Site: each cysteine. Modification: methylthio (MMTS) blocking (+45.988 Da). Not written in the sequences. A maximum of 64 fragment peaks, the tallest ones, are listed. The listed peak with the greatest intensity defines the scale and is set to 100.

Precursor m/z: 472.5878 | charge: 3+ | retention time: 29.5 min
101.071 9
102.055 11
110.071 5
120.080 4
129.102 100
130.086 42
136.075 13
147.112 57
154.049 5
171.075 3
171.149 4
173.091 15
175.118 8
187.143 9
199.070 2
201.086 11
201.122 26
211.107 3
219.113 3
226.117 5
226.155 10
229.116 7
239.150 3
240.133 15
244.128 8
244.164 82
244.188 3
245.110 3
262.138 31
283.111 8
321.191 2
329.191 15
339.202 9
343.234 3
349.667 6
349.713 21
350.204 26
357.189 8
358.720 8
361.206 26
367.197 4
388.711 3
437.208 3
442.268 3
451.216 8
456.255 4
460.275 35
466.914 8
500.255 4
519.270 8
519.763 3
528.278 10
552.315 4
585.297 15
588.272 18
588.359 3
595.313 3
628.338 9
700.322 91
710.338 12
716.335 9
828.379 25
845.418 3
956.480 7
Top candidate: AERVEDQKVVDK
Posterior probability: 99%
Molecular formula: C59H102N18O22 | Calculated mass: 1414.7416 Da | Mass error: -0.0 ppm | Intensity explained: 69% | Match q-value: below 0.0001 | From protein: Large ribosomal subunit protein eL6A (RPL6A, Q02326) | Neutral mass: 1414.742 Da
Fragment annotation:
101.071 9 immonium Q
102.055 11 immonium E
110.071 5 ?
120.080 4 ?
129.102 100 y1-H2O
130.086 42 y1-NH3
136.075 13 ?
147.112 57 y1
154.049 5 ?
171.075 3 ?
171.149 4 ?
173.091 15 a2
175.118 8 ?
187.143 9 ?
199.070 2 ?
201.086 11 b2
201.122 26 internal-VE-CO
211.107 3 internal-VE-H2O
219.113 3 ?
226.117 5 ?
226.155 10 ?
229.116 7 internal-VE
239.150 3 ?
240.133 15 ?
244.128 8 y2-H2O
244.164 82 ?
244.188 3 ?
245.110 3 y2-NH3
262.138 31 y2
283.111 8 ?
321.191 2 ?
329.191 15 a3
339.202 9 ?
343.234 3 ?
349.667 6 ?
349.713 21 y6-H2O 2+
350.204 26 y6-NH3 2+
357.189 8 b3
358.720 8 y6 2+
361.206 26 y3
367.197 4 ?
388.711 3 ?
437.208 3 ?
442.268 3 y4-H2O
451.216 8 ?
456.255 4 b4
460.275 35 y4
466.914 8 parent-NH3 3+
500.255 4 ?
519.270 8 b9-H2O 2+
519.763 3 b9-NH3 2+
528.278 10 b9 2+
552.315 4 ?
585.297 15 b5
588.272 18 ?
588.359 3 ?
595.313 3 ?
628.338 9 ?
700.322 91 b6
710.338 12 ?
716.335 9 ?
828.379 25 b7
845.418 3 ?
956.480 7 b8

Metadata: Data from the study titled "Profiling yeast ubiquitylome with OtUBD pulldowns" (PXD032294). Sampled organism(s): Saccharomyces cerevisiae. Sample details: material: whole cell lysate, affinity pulldown eluate; medium: YPD; time: mid-exponential phase. Proteins were proteolysed with trypsin. These spectra were measured on Q Exactive.